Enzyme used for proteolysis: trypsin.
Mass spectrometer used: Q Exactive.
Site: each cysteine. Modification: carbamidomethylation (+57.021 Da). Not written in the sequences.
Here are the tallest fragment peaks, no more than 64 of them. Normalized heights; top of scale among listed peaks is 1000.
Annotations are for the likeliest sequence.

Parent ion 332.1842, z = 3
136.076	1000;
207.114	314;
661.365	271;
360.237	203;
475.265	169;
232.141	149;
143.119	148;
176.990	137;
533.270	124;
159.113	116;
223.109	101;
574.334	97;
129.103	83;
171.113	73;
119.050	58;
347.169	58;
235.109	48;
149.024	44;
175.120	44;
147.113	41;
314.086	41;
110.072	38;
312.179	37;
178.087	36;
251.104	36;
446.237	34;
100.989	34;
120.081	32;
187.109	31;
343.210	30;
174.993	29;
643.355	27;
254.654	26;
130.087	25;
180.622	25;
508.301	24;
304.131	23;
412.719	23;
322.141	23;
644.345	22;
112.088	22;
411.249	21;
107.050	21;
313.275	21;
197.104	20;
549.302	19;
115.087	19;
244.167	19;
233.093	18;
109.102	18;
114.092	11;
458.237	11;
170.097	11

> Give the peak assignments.
ion	m/z
y_1 +K	147.11
y_3 +GR	360.24
y_3²⁺	180.62
y_4 +D	475.27
y_5 +V	574.33
y_6 +S	661.37
y_7²⁺ +Y	412.72
b_2 +VA	171.11
y_1-H2O	129.10
y_1-NH3	130.09
y_3-NH3	343.21
y_4-NH3	458.24
y_6-H2O	643.36
y_6-NH3	644.35
a_2	143.12
internal-SV-CO	159.11
internal-SV	187.11
internal-AY-CO	207.11
internal-YS-CO	223.11
internal-YS-H2O	233.09
internal-AY	235.11
internal-YS	251.10
internal-AYS-H2O	304.13
internal-AYS	322.14
immonium R-NH3	112.09
immonium Y	136.08

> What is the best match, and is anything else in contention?
VAYSVDGRK (prob. 0.99)

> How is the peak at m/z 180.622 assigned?
The signal at m/z 180.622 is annotated y_3²⁺: the last 3 residues (GRK), charge 2+.

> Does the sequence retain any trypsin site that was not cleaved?
Cleavage was missed after R8, for a total of 1.